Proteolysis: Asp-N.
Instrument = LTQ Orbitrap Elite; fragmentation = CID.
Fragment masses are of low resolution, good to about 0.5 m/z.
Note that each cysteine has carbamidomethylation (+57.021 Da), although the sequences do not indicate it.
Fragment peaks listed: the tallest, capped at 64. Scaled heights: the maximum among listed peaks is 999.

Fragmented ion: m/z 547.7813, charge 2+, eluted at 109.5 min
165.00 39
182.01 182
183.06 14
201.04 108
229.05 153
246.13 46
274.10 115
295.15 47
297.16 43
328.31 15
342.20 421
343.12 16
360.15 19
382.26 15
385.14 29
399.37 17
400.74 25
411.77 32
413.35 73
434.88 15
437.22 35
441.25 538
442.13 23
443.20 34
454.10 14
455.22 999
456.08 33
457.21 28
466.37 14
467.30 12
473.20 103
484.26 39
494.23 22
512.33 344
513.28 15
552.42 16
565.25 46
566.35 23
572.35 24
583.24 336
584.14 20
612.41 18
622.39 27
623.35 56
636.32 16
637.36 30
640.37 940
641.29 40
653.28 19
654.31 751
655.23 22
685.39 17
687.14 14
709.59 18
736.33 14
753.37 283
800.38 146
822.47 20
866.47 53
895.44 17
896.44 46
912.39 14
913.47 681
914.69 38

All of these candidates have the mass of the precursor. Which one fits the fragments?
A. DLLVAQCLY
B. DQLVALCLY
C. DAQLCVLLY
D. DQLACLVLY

A, which is DLLVAQCLY. In terms of matched b and y ions, the counts are 14 for A, 7 for B, 5 for C and 4 for D.

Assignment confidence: near certain, 99%
Peak labels:
| m/z | ion |
|---|---|
| 165.00 | y1-NH3 |
| 182.01 | y1 |
| 201.04 | a2 |
| 229.05 | b2 |
| 295.15 | y2 |
| 342.20 | b3 |
| 413.35 | a4 |
| 437.22 | y3-H2O |
| 441.25 | b4 |
| 442.13 | b4 M+1 |
| 455.22 | y3 |
| 456.08 | y3 M+1 |
| 484.26 | a5 |
| 494.23 | b5-H2O |
| 512.33 | b5 |
| 513.28 | b5 M+1 |
| 565.25 | y4-H2O |
| 566.35 | y4-H2O M+1 |
| 583.24 | y4 |
| 584.14 | y4 M+1 |
| 622.39 | b6-H2O |
| 623.35 | b6-NH3 |
| 637.36 | y5-NH3 |
| 640.37 | b6 |
| 641.29 | b6 M+1 |
| 654.31 | y5 |
| 655.23 | y5 M+1 |
| 753.37 | y6 |
| 800.38 | b7 |
| 866.47 | y7 |
| 896.44 | b8-NH3 |
| 913.47 | b8 |